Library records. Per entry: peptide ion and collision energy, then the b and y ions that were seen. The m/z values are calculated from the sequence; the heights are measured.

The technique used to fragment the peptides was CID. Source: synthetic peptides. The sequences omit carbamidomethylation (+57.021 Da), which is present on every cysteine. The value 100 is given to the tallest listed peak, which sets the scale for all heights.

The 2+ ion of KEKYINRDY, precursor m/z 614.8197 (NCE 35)
-----
258.145|10 [b2]
386.240|16 [b3]
453.209|8 [y3]
466.769|16 [b7++]
486.251|39 [y7++]
524.283|100 [b8++]
549.303|6 [b4]
550.772|38 [y8++]
567.252|37 [y4]
662.387|14 [b5]
680.336|53 [y5]
776.430|5 [b6]
843.400|98 [y6]
971.495|62 [y7]
1100.537|40 [y8]
-----

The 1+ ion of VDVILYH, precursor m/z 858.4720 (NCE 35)
-----
314.171|24 [b3]
319.140|61 [y2]
427.255|84 [b4]
432.224|66 [y3]
540.339|87 [b5]
545.308|44 [y4]
644.377|97 [y5]
703.403|100 [b6]
759.404|2 [y6]
-----

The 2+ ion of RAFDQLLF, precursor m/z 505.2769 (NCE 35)
-----
166.086|16 [y1]
279.170|8 [y2]
366.195|11 [b6++]
392.254|2 [y3]
422.737|100 [b7++]
490.241|5 [b4]
618.299|4 [b5]
635.340|2 [y5]
731.383|38 [b6]
844.468|58 [b7]
-----

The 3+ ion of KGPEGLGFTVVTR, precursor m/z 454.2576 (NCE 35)
-----
175.119|2 [y1]
188.121|1 [y3++]
237.655|12 [y4++]
276.167|18 [y2]
288.179|15 [y5++]
291.666|1 [b6++]
320.177|1 [b7++]
361.713|3 [y6++]
375.235|100 [y3]
390.224|1 [y7++]
393.711|11 [b8++]
412.219|2 [b4]
444.235|27 [b9++]
469.241|7 [b5]
474.303|26 [y4]
475.277|7 [y9++]
493.769|60 [b10++]
543.303|19 [b11++]
575.351|15 [y5]
582.325|13 [b6]
593.827|8 [b12++]
639.346|11 [b7]
786.414|13 [b8]
887.462|10 [b9]
986.531|2 [b10]
-----

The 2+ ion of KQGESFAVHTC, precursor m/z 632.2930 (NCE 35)
-----
179.048|2 [y1]
257.161|5 [b2]
280.096|39 [y2]
417.155|54 [y3]
443.225|8 [b4]
475.705|1 [y8++]
492.749|40 [b9++]
504.216|1 [y9++]
516.224|17 [y4]
530.257|4 [b5]
543.272|100 [b10++]
568.245|22 [y10++]
587.261|25 [y5]
677.325|8 [b6]
734.329|13 [y6]
748.362|16 [b7]
821.361|28 [y7]
847.431|81 [b8]
950.404|7 [y8]
984.490|78 [b9]
1007.425|59 [y9]
1085.537|7 [b10]
1135.484|31 [y10]
-----

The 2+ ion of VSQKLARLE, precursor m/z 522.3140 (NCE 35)
-----
187.108|2 [b2]
222.134|2 [b4++]
261.145|4 [y2]
315.166|3 [b3]
365.235|6 [y6++]
392.245|11 [b7++]
417.246|18 [y3]
429.264|31 [y7++]
443.261|7 [b4]
448.787|17 [b8++]
472.780|46 [y8++]
488.283|54 [y4]
556.345|14 [b5]
601.367|100 [y5]
627.382|6 [b6]
729.462|47 [y6]
783.484|7 [b7]
857.520|8 [y7]
896.568|3 [b8]
944.552|3 [y8]
-----

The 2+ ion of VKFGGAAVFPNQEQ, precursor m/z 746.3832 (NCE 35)
-----
276.119|2 [y2]
404.178|2 [y3]
432.261|1 [b4]
489.282|2 [b5]
518.221|3 [y4]
544.798|1 [b11++]
560.319|8 [b6]
608.827|4 [b12++]
615.273|82 [y5]
631.356|20 [b7]
673.349|25 [b13++]
696.849|6 [y13++]
730.425|85 [b8]
762.342|100 [y6]
861.410|7 [y7]
877.493|80 [b9]
932.447|7 [y8]
974.546|4 [b10]
1003.484|2 [y9]
1060.506|2 [y10]
1088.589|5 [b11]
1117.527|2 [y11]
1216.647|8 [b12]
1264.596|12 [y12]
1345.690|9 [b13]
-----

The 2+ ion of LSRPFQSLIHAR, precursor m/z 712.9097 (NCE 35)
-----
246.156|2 [y2]
348.711|2 [y6++]
357.224|20 [b3]
365.206|2 [b6++]
383.215|7 [y3]
454.277|1 [b4]
465.264|2 [b8++]
486.275|2 [y8++]
496.299|7 [y4]
521.806|3 [b9++]
534.801|9 [y9++]
590.335|15 [b10++]
601.346|2 [b5]
609.383|8 [y5]
612.852|11 [y10++]
625.854|15 [b11++]
656.368|14 [y11++]
696.415|25 [y6]
729.404|3 [b6]
816.436|4 [b7]
824.474|10 [y7]
929.520|9 [b8]
971.542|6 [y8]
1042.604|29 [b9]
1068.595|100 [y9]
1179.663|8 [b10]
1250.700|22 [b11]
-----

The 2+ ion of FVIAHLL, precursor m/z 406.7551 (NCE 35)
-----
247.144|45 [b2]
341.208|2 [b6++]
360.228|5 [b3]
382.245|2 [y3]
453.282|11 [y4]
566.366|100 [y5]
568.324|2 [b5]
665.434|2 [y6]
681.408|2 [b6]
-----

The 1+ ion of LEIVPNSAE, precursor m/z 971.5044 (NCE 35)
-----
356.218|1 [b3]
455.286|2 [b4]
517.225|100 [y5]
616.294|11 [y6]
666.382|1 [b6]
729.378|3 [y7]
753.414|5 [b7]
824.451|15 [b8]
-----

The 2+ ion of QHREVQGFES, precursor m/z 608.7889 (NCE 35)
-----
235.092|3 [y2]
389.701|4 [b6++]
418.212|6 [b7++]
422.226|2 [b3]
439.182|3 [y4]
476.230|1 [y8++]
491.746|24 [b8++]
544.760|16 [y9++]
551.268|5 [b4]
556.268|100 [b9++]
567.241|9 [y5]
650.337|14 [b5]
778.395|23 [b6]
835.417|4 [b7]
951.453|3 [y8]
982.485|13 [b8]
-----

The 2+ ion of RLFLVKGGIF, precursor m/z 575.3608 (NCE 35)
-----
270.192|2 [b2]
279.170|3 [y2]
393.213|1 [y4]
407.769|4 [b7++]
417.261|7 [b3]
436.279|10 [b8++]
492.821|7 [b9++]
521.308|15 [y5]
530.345|24 [b4]
620.377|3 [y6]
629.413|100 [b5]
733.461|1 [y7]
757.508|34 [b6]
814.530|4 [b7]
871.551|7 [b8]
984.635|2 [b9]
993.613|2 [y9]
-----